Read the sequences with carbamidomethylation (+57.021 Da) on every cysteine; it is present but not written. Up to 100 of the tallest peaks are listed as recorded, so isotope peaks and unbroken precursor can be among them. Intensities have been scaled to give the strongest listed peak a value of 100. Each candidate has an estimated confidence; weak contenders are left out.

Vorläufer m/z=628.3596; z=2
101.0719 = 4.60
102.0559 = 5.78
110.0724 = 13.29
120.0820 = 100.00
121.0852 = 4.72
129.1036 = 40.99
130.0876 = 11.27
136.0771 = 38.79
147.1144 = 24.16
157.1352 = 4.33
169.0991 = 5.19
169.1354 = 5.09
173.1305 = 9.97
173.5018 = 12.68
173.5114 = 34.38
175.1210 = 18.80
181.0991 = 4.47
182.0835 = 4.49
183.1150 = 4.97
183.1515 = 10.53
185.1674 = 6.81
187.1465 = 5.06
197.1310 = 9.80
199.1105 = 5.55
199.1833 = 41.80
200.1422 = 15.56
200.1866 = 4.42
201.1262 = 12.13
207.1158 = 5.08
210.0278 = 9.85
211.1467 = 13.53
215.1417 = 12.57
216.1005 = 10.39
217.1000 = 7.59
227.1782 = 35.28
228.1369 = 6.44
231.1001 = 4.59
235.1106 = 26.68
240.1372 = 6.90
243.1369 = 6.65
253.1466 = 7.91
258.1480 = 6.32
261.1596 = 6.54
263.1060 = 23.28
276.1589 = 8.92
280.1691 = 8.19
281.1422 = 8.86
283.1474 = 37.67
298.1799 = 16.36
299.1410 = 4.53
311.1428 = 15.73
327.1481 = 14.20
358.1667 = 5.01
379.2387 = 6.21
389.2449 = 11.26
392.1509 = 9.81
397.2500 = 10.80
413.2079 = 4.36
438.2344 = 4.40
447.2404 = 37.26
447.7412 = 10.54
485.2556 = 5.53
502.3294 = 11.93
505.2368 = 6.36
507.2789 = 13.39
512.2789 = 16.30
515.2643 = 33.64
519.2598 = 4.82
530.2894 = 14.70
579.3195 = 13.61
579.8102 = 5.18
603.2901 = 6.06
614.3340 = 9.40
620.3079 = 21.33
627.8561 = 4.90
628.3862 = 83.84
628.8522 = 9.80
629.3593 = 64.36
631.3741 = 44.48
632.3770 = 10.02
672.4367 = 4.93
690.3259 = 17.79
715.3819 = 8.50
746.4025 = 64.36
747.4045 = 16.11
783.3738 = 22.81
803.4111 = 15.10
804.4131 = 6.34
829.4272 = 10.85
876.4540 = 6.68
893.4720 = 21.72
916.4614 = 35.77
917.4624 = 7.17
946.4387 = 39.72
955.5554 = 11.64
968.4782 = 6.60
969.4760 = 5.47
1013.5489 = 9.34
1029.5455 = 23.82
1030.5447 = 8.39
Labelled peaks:
mz,ion
101.07,imm Q
175.12,y1+
199.18,a2+
200.19,a2+ isotope
227.18,b2+
515.26,y4+
614.33,y5+
715.38,y6+
829.43,y7+
916.46,y8+
917.46,y8+ isotope
1029.55,y9+
1030.54,y9+ isotope
Peptide: LIISNTVPQDR
How sure: 0.99
Modified residues: none
Formula: C54H94N16O18
Theoretical neutral mass: 1254.6932 Da
Explained intensity: 15%
Bond coverage: 7 of 10
Neutral mass: 1254.705 Da
Residues the ladder does not order: P8-D10

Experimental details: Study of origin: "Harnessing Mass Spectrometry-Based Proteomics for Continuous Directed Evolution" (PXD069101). The material is from Saccharomyces cerevisiae. Conditions of this sample: method: nano C18 LC, Orbitrap Fusion DDA, label-free. Proteolysis was carried out with trypsin. The experiment used HCD for fragmentation.